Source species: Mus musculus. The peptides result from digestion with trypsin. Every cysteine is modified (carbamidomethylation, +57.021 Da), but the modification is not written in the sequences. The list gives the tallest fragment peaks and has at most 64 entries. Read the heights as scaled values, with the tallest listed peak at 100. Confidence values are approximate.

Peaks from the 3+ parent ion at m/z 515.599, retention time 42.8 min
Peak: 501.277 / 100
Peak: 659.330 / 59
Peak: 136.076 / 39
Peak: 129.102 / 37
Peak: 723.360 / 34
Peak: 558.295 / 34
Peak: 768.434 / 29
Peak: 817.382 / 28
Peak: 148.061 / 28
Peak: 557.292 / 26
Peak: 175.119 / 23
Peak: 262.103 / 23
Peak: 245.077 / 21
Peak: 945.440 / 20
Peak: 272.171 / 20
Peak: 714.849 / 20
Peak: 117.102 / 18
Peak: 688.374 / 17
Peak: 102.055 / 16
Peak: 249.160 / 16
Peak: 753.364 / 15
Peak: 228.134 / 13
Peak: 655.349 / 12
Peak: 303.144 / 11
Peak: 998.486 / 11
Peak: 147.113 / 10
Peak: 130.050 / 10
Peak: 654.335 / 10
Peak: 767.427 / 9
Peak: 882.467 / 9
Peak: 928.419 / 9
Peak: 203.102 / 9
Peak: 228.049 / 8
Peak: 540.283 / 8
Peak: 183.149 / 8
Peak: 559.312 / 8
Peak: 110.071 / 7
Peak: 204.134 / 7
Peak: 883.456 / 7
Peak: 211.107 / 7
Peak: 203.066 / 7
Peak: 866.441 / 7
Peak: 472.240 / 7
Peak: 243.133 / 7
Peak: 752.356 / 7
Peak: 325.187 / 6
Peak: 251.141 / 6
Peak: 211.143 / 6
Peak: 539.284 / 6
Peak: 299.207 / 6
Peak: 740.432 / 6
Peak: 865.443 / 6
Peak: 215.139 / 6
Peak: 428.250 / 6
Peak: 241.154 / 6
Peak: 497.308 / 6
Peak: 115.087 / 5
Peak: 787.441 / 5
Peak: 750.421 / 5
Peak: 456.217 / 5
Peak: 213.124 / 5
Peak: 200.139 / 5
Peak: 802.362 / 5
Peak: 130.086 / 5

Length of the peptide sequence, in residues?
13 amino acid residues.

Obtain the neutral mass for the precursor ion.
It is 1543.775 Da, since (m/z − 1.00728) × 3 gives that value.

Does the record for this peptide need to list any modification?
No, none to report.

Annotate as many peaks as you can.
| m/z | ion |
|---|---|
| 175.119 | y1 +R |
| 501.277 | y4 +PQT |
| 251.141 | y4^2 |
| 802.362 | y7 +EGD |
| 998.486 | y9 +PV |
| 659.330 | y11^2 +YR |
| 723.360 | y12^2 +Q |
| 228.134 | b2 +VQ |
| 714.849 | y12-NH3^2 |
| 211.107 | b2-NH3 |
| 200.139 | a2 |
| 102.055 | imm(E) |
| 136.076 | imm(Y) |

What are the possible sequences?
VQYRPVEGDPQTR
Match probability: 99%
Probably co-isolated: KAVEEPLNE/2 at m/z 514.77, with y1 148.061, y2 262.103, b3 299.207, b4 428.250, y4 472.240, b5 557.292, b7 767.427